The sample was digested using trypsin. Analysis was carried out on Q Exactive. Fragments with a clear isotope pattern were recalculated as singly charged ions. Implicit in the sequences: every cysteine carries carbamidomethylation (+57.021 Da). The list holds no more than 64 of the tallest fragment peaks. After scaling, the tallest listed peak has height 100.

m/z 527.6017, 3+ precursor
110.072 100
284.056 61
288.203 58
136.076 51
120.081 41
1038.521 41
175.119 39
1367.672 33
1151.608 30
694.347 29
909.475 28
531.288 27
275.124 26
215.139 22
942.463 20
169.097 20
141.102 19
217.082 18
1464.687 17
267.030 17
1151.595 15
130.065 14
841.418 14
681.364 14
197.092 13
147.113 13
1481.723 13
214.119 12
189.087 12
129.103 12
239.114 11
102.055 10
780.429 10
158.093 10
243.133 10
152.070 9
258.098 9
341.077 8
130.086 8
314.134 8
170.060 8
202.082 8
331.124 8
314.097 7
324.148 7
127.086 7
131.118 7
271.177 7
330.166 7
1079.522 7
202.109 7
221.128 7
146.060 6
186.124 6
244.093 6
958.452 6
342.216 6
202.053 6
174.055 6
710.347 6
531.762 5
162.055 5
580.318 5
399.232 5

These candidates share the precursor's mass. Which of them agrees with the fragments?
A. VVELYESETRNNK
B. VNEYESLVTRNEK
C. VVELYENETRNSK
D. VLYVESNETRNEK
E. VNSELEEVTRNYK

Pick E, VNSELEEVTRNYK. Tally of matched b and y ions: 2 for A, 4 for B, 2 for C, 2 for D and 10 for E.

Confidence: very strong
Peak assignments:
102.055  imm E
129.103  y1-H2O
130.086  y1-NH3
136.076  imm Y
147.113  y1
186.124  a2
197.092  b2-NH3
214.119  b2
330.166  int SEL
331.124  int NSE
580.318  y4
681.364  y5
780.429  y6
909.475  y7
1038.521  y8
1151.608  y9
1367.672  y11
1464.687  y12-NH3
1481.723  y12